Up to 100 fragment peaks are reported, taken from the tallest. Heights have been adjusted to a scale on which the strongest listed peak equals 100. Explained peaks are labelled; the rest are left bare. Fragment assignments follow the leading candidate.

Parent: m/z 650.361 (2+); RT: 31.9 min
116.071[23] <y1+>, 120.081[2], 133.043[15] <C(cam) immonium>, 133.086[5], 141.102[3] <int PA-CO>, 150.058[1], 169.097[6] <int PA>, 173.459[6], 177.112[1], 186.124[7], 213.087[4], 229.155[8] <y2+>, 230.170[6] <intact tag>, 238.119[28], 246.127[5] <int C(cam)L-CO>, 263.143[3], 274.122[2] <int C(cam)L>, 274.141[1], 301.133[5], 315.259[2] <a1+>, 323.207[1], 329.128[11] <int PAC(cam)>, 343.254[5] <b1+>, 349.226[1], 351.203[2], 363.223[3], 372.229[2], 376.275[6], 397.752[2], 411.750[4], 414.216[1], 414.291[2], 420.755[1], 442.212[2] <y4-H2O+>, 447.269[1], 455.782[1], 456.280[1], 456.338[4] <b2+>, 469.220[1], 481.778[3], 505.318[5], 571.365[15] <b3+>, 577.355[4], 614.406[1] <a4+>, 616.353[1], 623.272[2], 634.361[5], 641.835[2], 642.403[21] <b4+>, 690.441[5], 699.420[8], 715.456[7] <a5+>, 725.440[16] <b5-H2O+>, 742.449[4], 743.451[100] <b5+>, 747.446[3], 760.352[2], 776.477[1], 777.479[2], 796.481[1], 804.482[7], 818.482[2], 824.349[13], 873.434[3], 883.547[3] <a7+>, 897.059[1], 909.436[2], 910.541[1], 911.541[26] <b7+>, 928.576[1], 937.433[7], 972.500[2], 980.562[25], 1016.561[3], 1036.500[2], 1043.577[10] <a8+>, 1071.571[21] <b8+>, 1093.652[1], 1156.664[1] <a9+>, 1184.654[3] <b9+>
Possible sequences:
* (tmt)-ILDATPAC(cam)LP	confident, 99%
Bond coverage: 8 of 9
Precursor neutral mass: 1298.707 Da
Residues the ladder does not order: P6-A7

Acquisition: Species of origin: Homo sapiens. Conditions of this sample: material: sperm from semen; clinical group: normal. The digestion used trypsin. Recorded with HCD fragmentation (instrument: Orbitrap Fusion).